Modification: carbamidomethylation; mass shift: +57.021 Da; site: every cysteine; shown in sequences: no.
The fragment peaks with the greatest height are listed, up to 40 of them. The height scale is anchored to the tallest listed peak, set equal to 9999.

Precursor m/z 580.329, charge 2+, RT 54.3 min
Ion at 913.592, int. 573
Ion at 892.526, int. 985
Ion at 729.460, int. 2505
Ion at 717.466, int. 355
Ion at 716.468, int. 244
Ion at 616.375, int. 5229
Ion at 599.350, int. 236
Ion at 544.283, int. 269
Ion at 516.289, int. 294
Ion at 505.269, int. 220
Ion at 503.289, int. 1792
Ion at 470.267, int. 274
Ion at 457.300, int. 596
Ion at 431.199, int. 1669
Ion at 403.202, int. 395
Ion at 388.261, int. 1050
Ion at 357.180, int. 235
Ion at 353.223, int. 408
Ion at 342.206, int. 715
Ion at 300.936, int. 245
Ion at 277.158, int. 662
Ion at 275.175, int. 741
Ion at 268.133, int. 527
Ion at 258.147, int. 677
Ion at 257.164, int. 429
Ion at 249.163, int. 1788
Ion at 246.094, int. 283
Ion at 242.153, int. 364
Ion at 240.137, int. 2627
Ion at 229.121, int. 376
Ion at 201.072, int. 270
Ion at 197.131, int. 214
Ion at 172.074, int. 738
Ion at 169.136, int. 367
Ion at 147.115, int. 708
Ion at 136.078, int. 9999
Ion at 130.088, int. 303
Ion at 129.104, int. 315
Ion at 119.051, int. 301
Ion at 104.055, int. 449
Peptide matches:
* N(-nh3)GIYIIDLQK 40%
* other 60%
Annotated peaks:
Ion at 913.592, int. 573 unassigned
Ion at 892.526, int. 985 y7
Ion at 729.460, int. 2505 y6
Ion at 717.466, int. 355 unassigned
Ion at 716.468, int. 244 unassigned
Ion at 616.375, int. 5229 y5
Ion at 599.350, int. 236 y5-NH3
Ion at 544.283, int. 269 b5
Ion at 516.289, int. 294 a5
Ion at 505.269, int. 220 internal YIID
Ion at 503.289, int. 1792 y4
Ion at 470.267, int. 274 internal IDLQ
Ion at 457.300, int. 596 unassigned
Ion at 431.199, int. 1669 b4
Ion at 403.202, int. 395 a4
Ion at 388.261, int. 1050 y3
Ion at 357.180, int. 235 internal DLQ
Ion at 353.223, int. 408 unassigned
Ion at 342.206, int. 715 internal IID
Ion at 300.936, int. 245 unassigned
Ion at 277.158, int. 662 internal IY
Ion at 275.175, int. 741 y2
Ion at 268.133, int. 527 b3
Ion at 258.147, int. 677 y2-NH3
Ion at 257.164, int. 429 y2-H2O
Ion at 249.163, int. 1788 internal IY-CO
Ion at 246.094, int. 283 unassigned
Ion at 242.153, int. 364 internal LQ
Ion at 240.137, int. 2627 a3
Ion at 229.121, int. 376 internal ID
Ion at 201.072, int. 270 unassigned
Ion at 197.131, int. 214 unassigned
Ion at 172.074, int. 738 unassigned
Ion at 169.136, int. 367 unassigned
Ion at 147.115, int. 708 y1
Ion at 136.078, int. 9999 imm. Y
Ion at 130.088, int. 303 y1-NH3
Ion at 129.104, int. 315 y1-H2O
Ion at 119.051, int. 301 unassigned
Ion at 104.055, int. 449 unassigned

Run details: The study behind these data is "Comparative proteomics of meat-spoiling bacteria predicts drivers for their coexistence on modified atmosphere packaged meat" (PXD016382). Recorded for this sample: material: bacterial cells; medium: meat simulation medium; time: exponential growth phase. Protein cleavage by trypsin. The instrument was Q Exactive HF-X, and the fragmentation method was HCD.